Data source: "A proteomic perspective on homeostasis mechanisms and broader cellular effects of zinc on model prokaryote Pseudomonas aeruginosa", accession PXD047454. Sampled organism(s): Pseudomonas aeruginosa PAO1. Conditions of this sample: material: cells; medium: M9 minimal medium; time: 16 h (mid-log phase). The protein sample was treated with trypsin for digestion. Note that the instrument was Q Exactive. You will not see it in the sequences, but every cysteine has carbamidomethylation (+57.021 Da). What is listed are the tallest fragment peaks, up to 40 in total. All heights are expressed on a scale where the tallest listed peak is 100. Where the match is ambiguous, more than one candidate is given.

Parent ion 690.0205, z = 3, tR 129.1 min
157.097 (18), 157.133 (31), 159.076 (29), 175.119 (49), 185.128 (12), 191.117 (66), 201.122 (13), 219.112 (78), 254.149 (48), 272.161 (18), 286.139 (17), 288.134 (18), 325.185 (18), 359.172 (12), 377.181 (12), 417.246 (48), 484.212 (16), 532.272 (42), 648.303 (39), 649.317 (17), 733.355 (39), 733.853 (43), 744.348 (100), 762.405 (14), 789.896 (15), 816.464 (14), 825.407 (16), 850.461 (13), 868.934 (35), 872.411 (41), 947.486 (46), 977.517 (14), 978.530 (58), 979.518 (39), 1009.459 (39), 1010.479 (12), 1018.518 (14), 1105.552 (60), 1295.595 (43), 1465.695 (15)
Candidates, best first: {"FAISAIGISAQHQPDDLER": "secure"}
Calculated monoisotopic mass: 2067.0385 Da | Error: +0.6 ppm | Species: Pseudomonas aeruginosa | Measured neutral mass: 2067.040 Da | Stretches of unproven order: F1-A2, G7-I8, S9-Q11, P14-D15, L17-E18
Fragment ions: y1 175.119, y3 417.246, y4 532.272, y6 744.348, y7 872.411, y8 1009.459, y11 1295.595, y11^2+ 648.303, y13 1465.695, y13^2+ 733.355, y14^2+ 789.896, y15^2+ 825.407, y16^2+ 868.934, b2 219.112, a2 191.117, internal AI-28 157.133, internal SA 159.076, internal AI 185.128, internal IS 201.122, internal AIS-18 254.149, internal AIS 272.161, y13^2+ 13C 733.853